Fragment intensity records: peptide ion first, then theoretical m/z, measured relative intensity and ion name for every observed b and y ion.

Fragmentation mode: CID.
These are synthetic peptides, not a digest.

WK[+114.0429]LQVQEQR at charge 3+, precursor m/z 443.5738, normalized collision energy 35
{175.119, 4} "y1"
{215.116, 91} "b2++"
{216.614, 3} "y3++"
{271.658, 12} "b3++"
{280.643, 17} "y4++"
{303.178, 15} "y2"
{330.177, 21} "y5++"
{335.687, 16} "b4++"
{385.221, 53} "b5++"
{394.206, 17} "y6++"
{429.224, 8} "b2"
{432.220, 100} "y3"
{449.251, 2} "b6++"
{450.749, 4} "y7++"
{513.772, 10} "b7++"
{542.309, 6} "b3"
{560.279, 60} "y4"
{571.817, 9} "y8++"
{577.801, 4} "b8++"
{659.347, 14} "y5"
{670.367, 27} "b4"
{769.436, 7} "b5"

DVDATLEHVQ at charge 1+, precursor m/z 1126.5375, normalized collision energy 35
{383.204, 8} "y3"
{502.214, 2} "b5"
{512.246, 5} "y4"
{615.298, 2} "b6"
{625.330, 4} "y5"
{726.378, 9} "y6"
{744.341, 6} "b7"
{797.415, 14} "y7"
{881.400, 59} "b8"
{912.442, 5} "y8"
{980.468, 100} "b9"
{1011.511, 8} "y9"

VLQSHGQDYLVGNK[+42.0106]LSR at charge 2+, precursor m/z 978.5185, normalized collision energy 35
{375.235, 3} "y3"
{433.212, 3} "b8++"
{545.341, 6} "y4"
{565.309, 10} "b5"
{622.331, 5} "b6"
{659.383, 7} "y5"
{716.405, 100} "y6"
{750.389, 13} "b7"
{764.897, 33} "y13++"
{791.405, 5} "b14++"
{808.413, 24} "y14++"
{815.473, 43} "y7"
{847.947, 2} "b15++"
{865.416, 53} "b8"
{872.442, 14} "y15++"
{928.557, 37} "y8"
{928.984, 14} "y16++"
{1028.480, 20} "b9"
{1091.621, 78} "y9"
{1141.564, 38} "b10"
{1206.648, 32} "y10"
{1240.632, 62} "b11"
{1297.654, 5} "b12"
{1334.706, 19} "y11"
{1391.728, 91} "y12"
{1411.696, 6} "b13"
{1528.787, 14} "y13"
{1581.802, 5} "b14"
{1615.819, 10} "y14"
{1694.886, 4} "b15"
{1743.877, 1} "y15"
{1781.918, 3} "b16"

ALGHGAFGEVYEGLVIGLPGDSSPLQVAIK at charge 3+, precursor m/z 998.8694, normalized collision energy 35
{331.234, 1} "y3"
{606.335, 26} "y12++"
{644.801, 2} "b13++"
{662.877, 3} "y13++"
{691.388, 2} "y14++"
{701.344, 7} "b14++"
{747.930, 2} "y15++"
{750.878, 15} "b15++"
{768.498, 6} "y7"
{797.464, 1} "y16++"
{807.420, 9} "b16++"
{835.930, 43} "b17++"
{855.530, 5} "y8"
{882.517, 1} "y18++"
{892.473, 52} "b18++"
{939.468, 2} "b10"
{940.999, 2} "b19++"
{942.562, 6} "y9"
{969.510, 4} "b20++"
{1057.589, 4} "y10"
{1070.539, 4} "b22++"
{1114.055, 2} "b23++"
{1114.610, 7} "y11"
{1211.663, 100} "y12"
{1283.153, 4} "b26++"
{1324.747, 5} "y13"
{1332.687, 12} "b27++"
{1368.206, 2} "b28++"
{1381.769, 12} "y14"
{1401.680, 1} "b14"
{1424.748, 6} "b29++"
{1494.853, 2} "y15"
{1500.748, 3} "b15"
{1613.832, 4} "b16"
{1783.938, 6} "b18"